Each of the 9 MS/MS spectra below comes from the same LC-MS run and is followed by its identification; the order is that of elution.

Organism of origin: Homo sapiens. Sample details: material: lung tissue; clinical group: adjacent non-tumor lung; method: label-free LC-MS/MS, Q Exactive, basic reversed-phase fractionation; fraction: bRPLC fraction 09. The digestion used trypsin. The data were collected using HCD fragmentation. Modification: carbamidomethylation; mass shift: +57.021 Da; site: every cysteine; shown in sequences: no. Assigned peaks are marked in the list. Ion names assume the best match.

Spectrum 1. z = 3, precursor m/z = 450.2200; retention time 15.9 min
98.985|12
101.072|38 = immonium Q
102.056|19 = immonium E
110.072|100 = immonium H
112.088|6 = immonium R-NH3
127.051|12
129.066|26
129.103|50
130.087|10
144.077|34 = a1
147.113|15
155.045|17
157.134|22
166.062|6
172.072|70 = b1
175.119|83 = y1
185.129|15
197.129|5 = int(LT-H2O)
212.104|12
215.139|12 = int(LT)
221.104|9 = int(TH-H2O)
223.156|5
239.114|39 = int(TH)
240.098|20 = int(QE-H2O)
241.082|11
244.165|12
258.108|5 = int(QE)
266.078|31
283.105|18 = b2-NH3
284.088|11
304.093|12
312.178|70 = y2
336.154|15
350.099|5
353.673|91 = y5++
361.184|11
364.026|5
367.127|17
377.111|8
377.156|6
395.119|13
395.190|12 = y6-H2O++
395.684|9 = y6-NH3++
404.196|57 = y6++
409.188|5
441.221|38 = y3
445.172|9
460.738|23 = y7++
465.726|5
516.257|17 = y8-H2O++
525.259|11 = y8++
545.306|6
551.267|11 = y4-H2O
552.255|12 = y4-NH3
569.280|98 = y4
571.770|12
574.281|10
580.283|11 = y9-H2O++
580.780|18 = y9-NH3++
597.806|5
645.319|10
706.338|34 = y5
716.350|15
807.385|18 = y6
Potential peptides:
* [Carbamyl]-QQELTHQEHR [90%]
Calculated mass: 1347.6280 Da
Mass error: +7.5 ppm
Observed mass: 1347.638 Da

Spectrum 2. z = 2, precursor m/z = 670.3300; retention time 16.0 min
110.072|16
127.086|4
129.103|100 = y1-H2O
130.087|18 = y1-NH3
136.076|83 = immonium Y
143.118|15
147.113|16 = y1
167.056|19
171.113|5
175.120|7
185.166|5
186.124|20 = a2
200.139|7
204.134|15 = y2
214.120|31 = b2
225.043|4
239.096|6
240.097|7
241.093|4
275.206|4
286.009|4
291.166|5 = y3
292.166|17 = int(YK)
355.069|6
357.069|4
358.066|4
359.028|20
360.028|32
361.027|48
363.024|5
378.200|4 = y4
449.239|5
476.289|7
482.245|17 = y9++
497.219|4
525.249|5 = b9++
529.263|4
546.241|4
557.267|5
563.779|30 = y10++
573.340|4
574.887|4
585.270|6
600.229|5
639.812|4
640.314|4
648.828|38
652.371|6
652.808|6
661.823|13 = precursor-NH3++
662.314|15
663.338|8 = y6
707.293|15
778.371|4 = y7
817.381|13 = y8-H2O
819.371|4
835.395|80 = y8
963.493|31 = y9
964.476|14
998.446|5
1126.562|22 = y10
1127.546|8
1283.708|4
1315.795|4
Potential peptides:
* [Carbamyl]-GIYKGDRESSGK [90%]
Calculated mass: 1338.6528 Da
Mass error: -5.5 ppm
Observed mass: 1338.645 Da

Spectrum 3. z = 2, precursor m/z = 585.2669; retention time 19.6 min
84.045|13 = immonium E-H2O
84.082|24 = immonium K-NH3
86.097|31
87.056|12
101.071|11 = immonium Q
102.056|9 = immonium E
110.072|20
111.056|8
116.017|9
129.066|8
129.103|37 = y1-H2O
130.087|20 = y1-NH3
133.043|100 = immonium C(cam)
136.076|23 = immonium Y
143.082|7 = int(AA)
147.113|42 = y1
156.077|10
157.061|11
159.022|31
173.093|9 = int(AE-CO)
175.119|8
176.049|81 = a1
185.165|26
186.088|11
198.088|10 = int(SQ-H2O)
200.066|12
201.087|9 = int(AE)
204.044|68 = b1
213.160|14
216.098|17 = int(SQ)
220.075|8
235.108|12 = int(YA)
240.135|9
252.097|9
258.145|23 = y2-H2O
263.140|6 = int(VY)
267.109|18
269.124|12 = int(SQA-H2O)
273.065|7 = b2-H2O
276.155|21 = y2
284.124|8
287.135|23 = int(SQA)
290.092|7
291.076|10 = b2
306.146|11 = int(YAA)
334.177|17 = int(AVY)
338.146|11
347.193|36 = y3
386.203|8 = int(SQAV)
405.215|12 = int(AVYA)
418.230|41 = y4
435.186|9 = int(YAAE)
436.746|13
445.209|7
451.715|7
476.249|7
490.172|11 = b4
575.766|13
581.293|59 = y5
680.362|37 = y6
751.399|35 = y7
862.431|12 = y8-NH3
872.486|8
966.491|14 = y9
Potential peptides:
* [Carbamyl]-CSQAVYAAEK [99%]
Calculated mass: 1168.5183 Da
Mass error: +0.8 ppm
Observed mass: 1168.519 Da

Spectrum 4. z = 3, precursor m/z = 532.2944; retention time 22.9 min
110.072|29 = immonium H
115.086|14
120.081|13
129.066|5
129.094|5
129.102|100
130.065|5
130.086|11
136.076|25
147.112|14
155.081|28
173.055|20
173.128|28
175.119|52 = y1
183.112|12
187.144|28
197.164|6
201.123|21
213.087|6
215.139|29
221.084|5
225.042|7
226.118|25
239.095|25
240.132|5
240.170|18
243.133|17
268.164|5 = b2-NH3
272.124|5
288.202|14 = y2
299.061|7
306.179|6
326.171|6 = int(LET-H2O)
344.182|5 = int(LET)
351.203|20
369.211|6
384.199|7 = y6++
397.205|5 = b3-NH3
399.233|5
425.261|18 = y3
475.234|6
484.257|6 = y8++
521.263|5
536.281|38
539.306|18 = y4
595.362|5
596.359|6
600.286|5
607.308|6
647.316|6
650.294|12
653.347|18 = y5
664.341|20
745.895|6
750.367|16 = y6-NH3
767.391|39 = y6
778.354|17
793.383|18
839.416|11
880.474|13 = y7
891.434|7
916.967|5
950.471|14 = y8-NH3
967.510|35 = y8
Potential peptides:
* [Carbamyl]-KLETLSLNNNHLR [99%]
Calculated mass: 1593.8587 Da
Mass error: +1.7 ppm
Observed mass: 1593.861 Da

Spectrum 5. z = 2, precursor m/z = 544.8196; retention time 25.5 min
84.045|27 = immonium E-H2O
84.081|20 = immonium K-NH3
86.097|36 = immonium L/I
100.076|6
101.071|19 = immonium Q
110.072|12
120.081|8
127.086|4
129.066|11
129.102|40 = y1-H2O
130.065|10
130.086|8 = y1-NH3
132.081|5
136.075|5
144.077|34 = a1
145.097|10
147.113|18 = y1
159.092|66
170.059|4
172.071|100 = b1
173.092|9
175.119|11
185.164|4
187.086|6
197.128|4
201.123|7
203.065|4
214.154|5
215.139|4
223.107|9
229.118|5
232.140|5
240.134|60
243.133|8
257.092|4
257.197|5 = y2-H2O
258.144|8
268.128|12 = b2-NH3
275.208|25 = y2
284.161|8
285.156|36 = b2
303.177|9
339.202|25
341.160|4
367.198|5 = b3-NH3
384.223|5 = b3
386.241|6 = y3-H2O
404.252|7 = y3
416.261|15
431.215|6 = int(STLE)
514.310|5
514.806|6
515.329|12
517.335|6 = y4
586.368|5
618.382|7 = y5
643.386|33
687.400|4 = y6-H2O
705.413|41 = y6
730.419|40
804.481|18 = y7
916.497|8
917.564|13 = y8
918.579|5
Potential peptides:
* [Carbamyl]-QLVSTLEKK [99%]
Calculated mass: 1087.6237 Da
Mass error: +0.8 ppm
Observed mass: 1087.625 Da

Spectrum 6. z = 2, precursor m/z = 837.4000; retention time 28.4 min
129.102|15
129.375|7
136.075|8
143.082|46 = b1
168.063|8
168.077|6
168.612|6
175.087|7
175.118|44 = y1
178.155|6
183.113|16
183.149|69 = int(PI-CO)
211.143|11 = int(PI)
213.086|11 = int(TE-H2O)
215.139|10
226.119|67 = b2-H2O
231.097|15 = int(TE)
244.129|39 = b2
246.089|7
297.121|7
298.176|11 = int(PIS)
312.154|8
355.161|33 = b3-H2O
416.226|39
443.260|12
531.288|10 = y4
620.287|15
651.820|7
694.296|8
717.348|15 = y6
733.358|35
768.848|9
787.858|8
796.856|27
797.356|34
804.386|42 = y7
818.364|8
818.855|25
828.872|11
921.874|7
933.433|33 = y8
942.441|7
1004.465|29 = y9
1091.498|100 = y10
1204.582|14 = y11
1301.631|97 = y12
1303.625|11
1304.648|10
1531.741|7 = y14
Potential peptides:
* [Carbamyl]-VTEPISAESGEQVER [99%]
Calculated mass: 1672.7904 Da
Mass error: -3.0 ppm
Observed mass: 1672.785 Da

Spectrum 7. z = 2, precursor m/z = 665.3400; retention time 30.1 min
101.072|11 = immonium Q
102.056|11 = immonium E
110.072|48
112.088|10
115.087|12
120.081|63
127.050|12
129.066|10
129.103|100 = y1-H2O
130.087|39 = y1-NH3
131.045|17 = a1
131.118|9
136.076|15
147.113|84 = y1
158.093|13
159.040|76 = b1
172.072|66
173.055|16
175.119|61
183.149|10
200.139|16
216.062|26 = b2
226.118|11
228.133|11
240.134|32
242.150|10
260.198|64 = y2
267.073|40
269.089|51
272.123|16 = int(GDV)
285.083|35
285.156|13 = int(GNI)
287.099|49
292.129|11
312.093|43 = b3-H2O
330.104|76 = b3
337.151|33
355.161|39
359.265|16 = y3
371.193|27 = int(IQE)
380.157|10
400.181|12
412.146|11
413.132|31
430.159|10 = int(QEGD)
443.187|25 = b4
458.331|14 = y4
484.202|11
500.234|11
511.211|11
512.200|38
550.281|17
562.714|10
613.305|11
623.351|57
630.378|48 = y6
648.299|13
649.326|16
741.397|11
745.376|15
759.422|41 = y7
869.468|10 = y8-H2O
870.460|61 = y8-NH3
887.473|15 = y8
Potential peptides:
* [Carbamyl]-DGNIQEGDVVLK [90%]
Calculated mass: 1328.6572 Da
Mass error: +6.2 ppm
Observed mass: 1328.665 Da

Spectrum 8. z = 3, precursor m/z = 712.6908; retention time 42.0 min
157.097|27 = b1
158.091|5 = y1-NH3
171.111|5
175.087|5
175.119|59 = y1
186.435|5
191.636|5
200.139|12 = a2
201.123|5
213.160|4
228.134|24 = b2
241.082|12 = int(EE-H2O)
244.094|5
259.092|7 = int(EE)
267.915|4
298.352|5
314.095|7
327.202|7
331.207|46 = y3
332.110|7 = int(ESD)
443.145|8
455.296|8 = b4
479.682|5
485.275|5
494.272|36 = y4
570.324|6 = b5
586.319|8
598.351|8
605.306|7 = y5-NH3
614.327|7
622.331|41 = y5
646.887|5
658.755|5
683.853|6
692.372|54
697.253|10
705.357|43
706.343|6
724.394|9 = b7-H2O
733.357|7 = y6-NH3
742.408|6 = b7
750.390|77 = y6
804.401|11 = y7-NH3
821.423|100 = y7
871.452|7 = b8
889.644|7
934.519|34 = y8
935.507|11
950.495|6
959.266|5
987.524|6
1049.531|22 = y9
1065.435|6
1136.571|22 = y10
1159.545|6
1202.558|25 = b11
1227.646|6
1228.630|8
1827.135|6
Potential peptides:
* [Carbamyl]-LAKVDATEESDLAQQYGVR [99%]
Calculated mass: 2135.0495 Da
Mass error: +0.5 ppm
Observed mass: 2135.051 Da

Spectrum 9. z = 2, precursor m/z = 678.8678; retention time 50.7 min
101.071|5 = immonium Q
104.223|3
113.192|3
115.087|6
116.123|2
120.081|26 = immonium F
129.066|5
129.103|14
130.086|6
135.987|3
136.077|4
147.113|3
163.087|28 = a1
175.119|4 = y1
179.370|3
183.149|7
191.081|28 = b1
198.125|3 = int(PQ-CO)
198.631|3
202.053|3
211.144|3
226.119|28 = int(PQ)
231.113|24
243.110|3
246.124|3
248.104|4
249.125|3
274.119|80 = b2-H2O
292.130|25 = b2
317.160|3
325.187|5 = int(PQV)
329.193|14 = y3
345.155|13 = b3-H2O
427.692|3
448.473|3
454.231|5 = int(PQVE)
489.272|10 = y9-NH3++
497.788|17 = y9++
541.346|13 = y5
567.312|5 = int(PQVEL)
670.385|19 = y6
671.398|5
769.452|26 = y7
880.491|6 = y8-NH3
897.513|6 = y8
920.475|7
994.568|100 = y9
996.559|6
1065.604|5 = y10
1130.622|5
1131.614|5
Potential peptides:
* [Carbamyl]-FTAPQVELVGPR [99%]
Calculated mass: 1355.7197 Da
Mass error: +1.0 ppm
Observed mass: 1355.721 Da